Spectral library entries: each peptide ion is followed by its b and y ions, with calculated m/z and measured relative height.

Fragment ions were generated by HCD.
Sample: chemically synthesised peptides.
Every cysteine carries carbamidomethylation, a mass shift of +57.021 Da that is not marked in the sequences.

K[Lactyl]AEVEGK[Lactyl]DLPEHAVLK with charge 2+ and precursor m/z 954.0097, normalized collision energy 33
147.113;8 = y1
260.197;13 = y2
272.160;54 = b2
359.265;7 = y3
401.203;100 = b3
430.302;10 = y4
500.271;17 = b4
567.361;17 = y5
611.346;1 = y10(2+)
629.314;8 = b5
639.856;3 = y11(2+)
686.336;3 = b6
696.404;2 = y6
704.378;2 = y12(2+)
739.362;1 = b12(2+)
753.912;3 = y13(2+)
774.881;2 = b13(2+)
793.457;56 = y7
818.433;3 = y14(2+)
824.415;1 = b14(2+)
853.952;2 = y15(2+)
886.452;3 = b7
906.541;26 = y8
1001.479;7 = b8
1021.568;27 = y9
1114.563;4 = b9
1221.684;9 = y10
1278.705;54 = y11
1340.658;1 = b11
1407.748;42 = y12
1477.717;3 = b12
1506.816;20 = y13
1548.754;3 = b13
1635.859;12 = y14
1647.822;5 = b14
1706.896;4 = y15
1760.906;1 = b15

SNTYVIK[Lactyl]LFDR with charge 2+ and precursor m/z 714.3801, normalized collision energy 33
175.119;42 = y1
202.082;35 = b2
290.146;10 = y2
303.130;29 = b3
437.214;18 = y3
466.193;4 = b4
550.298;26 = y4
565.262;5 = b5
750.414;52 = y5
863.499;100 = y6
962.567;84 = y7
1125.630;44 = y8
1226.678;22 = y9

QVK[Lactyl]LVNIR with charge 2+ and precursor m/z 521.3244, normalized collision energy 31
175.119;38 = y1
228.134;18 = b2
288.203;10 = y2
402.246;43 = y3
407.761;13 = y6(2+)
428.250;10 = b3
457.295;3 = y7(2+)
501.314;87 = y4
541.334;2 = b4
614.398;100 = y5
640.403;2 = b5
814.515;90 = y6
867.530;1 = b7
913.583;7 = y7